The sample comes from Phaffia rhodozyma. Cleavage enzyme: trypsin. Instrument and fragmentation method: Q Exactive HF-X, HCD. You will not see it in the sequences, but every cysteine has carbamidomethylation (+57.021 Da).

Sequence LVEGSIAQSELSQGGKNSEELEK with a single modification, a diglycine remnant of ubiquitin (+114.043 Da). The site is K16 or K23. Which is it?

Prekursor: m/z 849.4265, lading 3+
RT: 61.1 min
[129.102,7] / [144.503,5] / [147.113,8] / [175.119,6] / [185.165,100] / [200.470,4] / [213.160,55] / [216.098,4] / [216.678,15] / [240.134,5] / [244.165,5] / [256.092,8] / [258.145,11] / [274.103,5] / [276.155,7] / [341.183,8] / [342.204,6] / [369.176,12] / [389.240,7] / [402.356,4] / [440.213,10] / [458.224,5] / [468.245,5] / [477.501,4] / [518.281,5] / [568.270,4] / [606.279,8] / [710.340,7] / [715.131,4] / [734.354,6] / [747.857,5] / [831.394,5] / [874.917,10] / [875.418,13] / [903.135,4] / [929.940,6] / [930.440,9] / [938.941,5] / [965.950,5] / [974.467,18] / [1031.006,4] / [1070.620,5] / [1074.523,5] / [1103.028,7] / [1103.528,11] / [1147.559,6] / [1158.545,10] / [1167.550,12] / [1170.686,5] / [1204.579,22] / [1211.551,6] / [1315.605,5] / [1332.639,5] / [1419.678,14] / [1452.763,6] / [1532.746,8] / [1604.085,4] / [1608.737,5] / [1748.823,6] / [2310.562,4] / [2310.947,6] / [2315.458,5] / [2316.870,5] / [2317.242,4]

Position of the modification: K16. Written out: LVEGSIAQSELSQGGK(gg)NSEELEK. The ion evidence from y1 at 147.113, y2 at 276.155 and y3 at 389.240 matches a modified K16 and not a modification on K23.

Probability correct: 99%
Annotated peaks: [(129.102, "y1-H2O"), (147.113, "y1"), (185.165, "a2"), (213.160, "b2"), (216.098, "internal-QS"), (256.092, "internal-EGS-H2O"), (258.145, "y2-H2O"), (274.103, "internal-EGS"), (276.155, "y2"), (342.204, "b3"), (389.240, "y3"), (458.224, "internal-QSEL"), (468.245, "b5-H2O"), (518.281, "y4"), (710.340, "y12++"), (734.354, "y6"), (831.394, "y14++"), (874.917, "y15++"), (875.418, "y15++ isotope"), (929.940, "y16-H2O++"), (930.440, "y16-NH3++"), (938.941, "y16++"), (965.950, "y17-NH3++"), (974.467, "y17++"), (1031.006, "y18++"), (1074.523, "y19++"), (1103.028, "y20++"), (1103.528, "y20++ isotope"), (1147.559, "y9"), (1158.545, "y21-H2O++"), (1167.550, "y21++"), (1204.579, "y10"), (1315.605, "y11-NH3"), (1332.639, "y11"), (1419.678, "y12"), (1532.746, "y13"), (1748.823, "y15")]